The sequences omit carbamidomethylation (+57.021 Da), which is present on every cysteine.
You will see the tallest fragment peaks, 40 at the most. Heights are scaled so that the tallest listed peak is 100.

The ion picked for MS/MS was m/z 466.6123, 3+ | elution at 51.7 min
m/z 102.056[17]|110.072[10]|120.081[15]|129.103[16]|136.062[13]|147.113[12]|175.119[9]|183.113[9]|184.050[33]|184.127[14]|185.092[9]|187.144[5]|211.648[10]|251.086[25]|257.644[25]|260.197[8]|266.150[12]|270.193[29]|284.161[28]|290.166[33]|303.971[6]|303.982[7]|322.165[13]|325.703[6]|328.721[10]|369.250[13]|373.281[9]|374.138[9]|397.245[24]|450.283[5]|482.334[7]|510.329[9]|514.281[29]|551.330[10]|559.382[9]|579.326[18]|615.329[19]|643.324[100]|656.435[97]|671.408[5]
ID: RLPM(+15.99)EVPSVILK
Assignment confidence: secure, 99%
Modifications: oxidation on M4
Calculated mass: 1396.8112 Da
Error: +2.8 ppm
Explained intensity: 74%
Source protein: Constitutive coactivator of PPAR-gamma-like protein 2 (Fam120c, Q8C3F2)
Species: Mus musculus
Measured neutral mass: 1396.815 Da
Fragment annotation: 102.056 (imm E), 129.103 (y1-H2O), 147.113 (y1), 175.119 (b3-H2O++), 184.127 (b3++), 185.092 (int PS), 187.144 (y3++), 257.644 (b4++), 260.197 (y2), 266.150 (int VPS-H2O), 270.193 (b2), 284.161 (int VPS), 322.165 (b5++), 328.721 (y6++), 369.250 (y7-H2O++), 373.281 (y3), 374.138 (int PM(+15.99)E), 397.245 (int PSVI), 450.283 (b4-CH4SO), 510.329 (int PSVIL), 514.281 (b4), 559.382 (y5), 579.326 (b5-CH4SO), 615.329 (a5), 643.324 (b5), 656.435 (y6)

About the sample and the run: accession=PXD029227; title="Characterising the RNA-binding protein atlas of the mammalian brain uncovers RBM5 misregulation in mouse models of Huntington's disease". Source species: Mus musculus. Sample conditions: material: brain hemisphere dissociated cells; genotype: wild type (R6/2 littermate); treatment: UV cross-linked (254 nm); extract: oligo(dT) pull-down of RNA-bound peptides; method: Q Exactive HF, C18 nanoLC, DDA. The proteins underwent trypsin digestion. These are HCD spectra.